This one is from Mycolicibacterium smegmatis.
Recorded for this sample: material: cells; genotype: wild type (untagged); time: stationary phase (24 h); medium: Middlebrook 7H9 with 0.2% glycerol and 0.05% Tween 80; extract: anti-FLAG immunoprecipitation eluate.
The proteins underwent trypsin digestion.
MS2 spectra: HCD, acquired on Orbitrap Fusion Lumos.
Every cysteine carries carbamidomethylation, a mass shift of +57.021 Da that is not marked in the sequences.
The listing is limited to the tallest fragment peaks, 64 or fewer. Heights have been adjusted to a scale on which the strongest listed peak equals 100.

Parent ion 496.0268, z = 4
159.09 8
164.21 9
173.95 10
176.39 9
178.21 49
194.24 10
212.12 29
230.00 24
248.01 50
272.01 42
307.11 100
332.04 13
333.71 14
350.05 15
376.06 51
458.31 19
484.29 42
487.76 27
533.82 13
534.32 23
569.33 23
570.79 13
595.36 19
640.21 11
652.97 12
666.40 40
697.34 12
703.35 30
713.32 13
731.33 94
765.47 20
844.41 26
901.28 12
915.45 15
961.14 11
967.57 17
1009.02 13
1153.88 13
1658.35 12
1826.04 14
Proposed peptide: RTAEDTGLAVTTVAHLLGR
Assignment confidence: probable
PTMs: none; Molecular formula: C84H145N27O28; Calculated mass: 1980.0752 Da; Precursor mass error: +1.4 ppm; Bonds covered: 8 of 18; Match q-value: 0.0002; Order not shown by the fragments: R1-G7, L16-R19
Assignments: y4 at 458.31 | y5 +H at 595.36 | y6 +A at 666.40 | y6++ at 333.71 | y7 +V at 765.47 | y9 +TT at 967.57 | y9++ at 484.29 | y10++ +V at 533.82 | y11++ +A at 569.33 | b7 at 731.33 | b8 +L at 844.41 | b9 +A at 915.45 | b7-H2O at 713.32